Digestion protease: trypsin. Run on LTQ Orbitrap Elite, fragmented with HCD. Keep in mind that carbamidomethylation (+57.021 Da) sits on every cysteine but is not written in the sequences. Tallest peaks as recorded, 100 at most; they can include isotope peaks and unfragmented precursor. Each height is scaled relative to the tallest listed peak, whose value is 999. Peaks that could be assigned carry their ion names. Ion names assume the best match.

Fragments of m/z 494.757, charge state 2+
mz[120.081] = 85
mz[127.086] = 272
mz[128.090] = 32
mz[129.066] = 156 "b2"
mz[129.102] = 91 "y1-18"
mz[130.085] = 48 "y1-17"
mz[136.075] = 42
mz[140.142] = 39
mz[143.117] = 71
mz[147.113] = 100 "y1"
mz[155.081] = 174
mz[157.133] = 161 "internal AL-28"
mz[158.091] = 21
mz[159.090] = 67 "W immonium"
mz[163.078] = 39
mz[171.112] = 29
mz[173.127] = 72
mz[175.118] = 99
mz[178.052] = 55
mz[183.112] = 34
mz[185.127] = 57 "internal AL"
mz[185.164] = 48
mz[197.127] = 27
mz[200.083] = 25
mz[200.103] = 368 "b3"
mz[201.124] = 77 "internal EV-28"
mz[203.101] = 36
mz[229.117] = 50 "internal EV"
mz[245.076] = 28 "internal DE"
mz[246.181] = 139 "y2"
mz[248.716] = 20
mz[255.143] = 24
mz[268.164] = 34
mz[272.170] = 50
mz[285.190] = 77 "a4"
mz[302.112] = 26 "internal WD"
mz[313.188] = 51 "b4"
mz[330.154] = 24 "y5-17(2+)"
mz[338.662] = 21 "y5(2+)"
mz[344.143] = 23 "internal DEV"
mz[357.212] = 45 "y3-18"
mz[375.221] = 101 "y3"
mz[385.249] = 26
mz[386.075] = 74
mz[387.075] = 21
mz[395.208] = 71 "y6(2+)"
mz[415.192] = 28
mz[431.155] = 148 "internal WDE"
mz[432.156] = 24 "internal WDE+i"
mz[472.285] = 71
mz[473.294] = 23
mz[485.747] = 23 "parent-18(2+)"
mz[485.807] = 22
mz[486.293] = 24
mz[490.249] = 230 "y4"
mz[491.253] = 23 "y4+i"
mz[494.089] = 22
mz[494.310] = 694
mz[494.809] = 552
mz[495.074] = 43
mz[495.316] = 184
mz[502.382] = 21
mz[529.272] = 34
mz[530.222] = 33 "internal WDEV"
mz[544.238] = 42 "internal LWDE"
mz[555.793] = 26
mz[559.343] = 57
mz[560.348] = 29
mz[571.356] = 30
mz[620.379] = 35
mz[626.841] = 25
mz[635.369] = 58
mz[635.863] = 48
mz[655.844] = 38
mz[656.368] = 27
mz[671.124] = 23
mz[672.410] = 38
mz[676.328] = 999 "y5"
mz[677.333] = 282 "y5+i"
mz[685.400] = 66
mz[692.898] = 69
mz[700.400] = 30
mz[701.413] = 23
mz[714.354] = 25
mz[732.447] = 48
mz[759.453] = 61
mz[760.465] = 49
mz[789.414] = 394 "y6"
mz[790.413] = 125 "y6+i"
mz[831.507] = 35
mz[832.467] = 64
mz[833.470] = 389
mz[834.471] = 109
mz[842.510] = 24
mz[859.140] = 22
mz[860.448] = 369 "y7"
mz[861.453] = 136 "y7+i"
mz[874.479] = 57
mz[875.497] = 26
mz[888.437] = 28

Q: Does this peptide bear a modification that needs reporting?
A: No.

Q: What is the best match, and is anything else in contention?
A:
* GAALWDEVK | 0.99